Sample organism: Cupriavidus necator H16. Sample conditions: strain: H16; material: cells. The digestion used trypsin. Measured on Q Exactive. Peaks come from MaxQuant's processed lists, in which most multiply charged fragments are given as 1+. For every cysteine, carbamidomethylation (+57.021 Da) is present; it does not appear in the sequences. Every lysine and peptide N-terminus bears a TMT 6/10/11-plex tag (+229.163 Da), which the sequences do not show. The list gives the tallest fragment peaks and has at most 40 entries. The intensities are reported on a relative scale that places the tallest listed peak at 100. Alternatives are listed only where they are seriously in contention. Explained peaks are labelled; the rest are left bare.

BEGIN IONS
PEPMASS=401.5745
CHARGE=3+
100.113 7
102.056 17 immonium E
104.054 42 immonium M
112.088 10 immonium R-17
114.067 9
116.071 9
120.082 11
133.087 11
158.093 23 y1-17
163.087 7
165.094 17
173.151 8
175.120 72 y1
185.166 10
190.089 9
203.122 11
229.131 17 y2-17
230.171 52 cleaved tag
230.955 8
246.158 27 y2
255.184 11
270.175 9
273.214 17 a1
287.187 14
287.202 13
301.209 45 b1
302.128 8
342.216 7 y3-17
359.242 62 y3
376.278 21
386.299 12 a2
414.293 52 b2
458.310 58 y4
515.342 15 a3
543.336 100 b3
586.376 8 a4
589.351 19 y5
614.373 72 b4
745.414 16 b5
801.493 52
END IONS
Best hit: ALEAMVLAR
How sure: confident
PTMs: only the fixed ones | Formula: C50[13C]4H96N13[15N]O14S | Theoretical neutral mass: 1201.7056 Da | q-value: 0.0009 | Order taken from the database: none